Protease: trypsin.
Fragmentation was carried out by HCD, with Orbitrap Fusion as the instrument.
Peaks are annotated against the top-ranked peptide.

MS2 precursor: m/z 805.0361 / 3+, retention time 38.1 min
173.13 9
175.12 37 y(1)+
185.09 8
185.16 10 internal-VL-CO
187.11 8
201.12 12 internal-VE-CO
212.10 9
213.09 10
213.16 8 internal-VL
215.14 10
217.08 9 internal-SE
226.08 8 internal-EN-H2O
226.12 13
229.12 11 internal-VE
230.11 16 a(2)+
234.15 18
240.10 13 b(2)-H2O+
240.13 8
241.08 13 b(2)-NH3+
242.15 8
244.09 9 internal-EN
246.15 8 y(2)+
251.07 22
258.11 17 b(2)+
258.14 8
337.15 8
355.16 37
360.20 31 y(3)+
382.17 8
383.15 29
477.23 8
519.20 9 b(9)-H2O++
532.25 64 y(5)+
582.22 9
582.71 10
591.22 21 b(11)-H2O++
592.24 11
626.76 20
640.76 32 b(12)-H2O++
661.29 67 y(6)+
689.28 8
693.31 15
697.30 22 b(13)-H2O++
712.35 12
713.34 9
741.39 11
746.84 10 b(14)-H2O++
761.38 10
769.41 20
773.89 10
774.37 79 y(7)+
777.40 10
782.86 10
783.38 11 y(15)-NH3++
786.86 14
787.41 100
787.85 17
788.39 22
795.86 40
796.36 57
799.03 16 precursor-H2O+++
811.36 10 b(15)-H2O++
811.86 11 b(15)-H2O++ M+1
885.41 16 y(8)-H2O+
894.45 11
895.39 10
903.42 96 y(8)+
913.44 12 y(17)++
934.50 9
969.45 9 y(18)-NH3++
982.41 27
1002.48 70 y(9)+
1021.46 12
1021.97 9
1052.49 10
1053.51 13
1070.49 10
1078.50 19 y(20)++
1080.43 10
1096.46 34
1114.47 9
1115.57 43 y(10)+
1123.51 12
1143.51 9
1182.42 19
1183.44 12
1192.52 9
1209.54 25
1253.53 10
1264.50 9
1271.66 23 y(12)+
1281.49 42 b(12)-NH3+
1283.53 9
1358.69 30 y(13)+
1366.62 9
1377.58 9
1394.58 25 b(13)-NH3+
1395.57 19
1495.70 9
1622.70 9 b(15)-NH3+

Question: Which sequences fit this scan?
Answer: QENSENESHSGVLVELEGDNAR
Estimated probability: 99%

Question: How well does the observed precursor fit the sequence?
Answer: The computed m/z is 805.0336; the error is therefore +3.1 ppm.

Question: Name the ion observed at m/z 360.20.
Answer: Ion: y(3)+. m/z: 360.20. Corresponds to the last 3 residues (NAR), charge 1+.

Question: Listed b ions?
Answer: b2.